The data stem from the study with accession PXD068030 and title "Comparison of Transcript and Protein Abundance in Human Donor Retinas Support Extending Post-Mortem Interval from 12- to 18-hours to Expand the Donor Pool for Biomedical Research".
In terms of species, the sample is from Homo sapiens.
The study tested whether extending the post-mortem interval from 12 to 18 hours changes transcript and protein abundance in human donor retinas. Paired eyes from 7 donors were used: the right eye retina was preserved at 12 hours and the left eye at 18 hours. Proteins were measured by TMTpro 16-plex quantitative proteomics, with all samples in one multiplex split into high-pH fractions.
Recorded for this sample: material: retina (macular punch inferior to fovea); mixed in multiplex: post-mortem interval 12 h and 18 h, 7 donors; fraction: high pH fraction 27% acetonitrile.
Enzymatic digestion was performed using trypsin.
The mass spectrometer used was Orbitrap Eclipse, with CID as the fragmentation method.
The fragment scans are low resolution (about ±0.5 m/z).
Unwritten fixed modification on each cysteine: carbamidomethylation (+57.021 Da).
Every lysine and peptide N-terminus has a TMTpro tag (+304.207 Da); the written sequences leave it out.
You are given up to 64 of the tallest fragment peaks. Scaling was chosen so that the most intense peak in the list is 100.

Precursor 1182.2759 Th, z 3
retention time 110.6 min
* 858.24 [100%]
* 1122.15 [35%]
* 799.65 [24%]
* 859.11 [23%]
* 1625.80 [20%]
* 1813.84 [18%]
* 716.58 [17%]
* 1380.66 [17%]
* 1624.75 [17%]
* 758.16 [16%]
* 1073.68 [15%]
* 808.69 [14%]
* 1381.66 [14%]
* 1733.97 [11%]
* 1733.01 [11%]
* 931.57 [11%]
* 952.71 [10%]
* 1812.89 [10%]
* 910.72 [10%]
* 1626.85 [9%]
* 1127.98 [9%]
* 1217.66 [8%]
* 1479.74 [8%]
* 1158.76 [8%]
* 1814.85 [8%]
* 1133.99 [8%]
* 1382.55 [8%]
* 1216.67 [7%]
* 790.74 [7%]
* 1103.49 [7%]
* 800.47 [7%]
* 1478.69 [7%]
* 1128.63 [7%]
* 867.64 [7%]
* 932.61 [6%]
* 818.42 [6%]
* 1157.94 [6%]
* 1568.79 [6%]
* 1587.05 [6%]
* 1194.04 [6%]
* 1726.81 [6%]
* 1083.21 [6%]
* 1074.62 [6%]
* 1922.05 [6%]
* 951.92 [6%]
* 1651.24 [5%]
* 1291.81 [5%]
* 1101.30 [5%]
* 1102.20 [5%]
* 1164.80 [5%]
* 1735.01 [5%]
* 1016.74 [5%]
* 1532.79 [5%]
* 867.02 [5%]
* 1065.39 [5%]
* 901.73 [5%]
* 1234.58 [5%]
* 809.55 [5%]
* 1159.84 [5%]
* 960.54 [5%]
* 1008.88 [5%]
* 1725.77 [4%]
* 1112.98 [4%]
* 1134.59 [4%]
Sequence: EALSIIGDINTTTVSTPM(ox)PPPVDDSWLQVQ - leaning; else EALSIIGDINTTTVSTP(ox)MPPPVDDSWLQVQ - doubtful
The doubt is over which residue is modified.
Protein match: Dynamin-1 (DNM1, Q05193); Organism: Homo sapiens
Peak annotations (best match): 1625.80 -> y14 isotope | 716.58 -> b11 2+ | 1380.66 -> y12 | 1624.75 -> y14 | 1381.66 -> y12 isotope | 1733.97 -> b14 isotope | 1733.01 -> b14 | 931.57 -> b6 | 1812.89 -> y16 | 910.72 -> b15 2+ | 1216.67 -> b9 | 1103.49 -> b8 | 932.61 -> b6 isotope | 818.42 -> b5 | 1083.21 -> b18 2+ | 1532.79 -> b12 | 1725.77 -> y15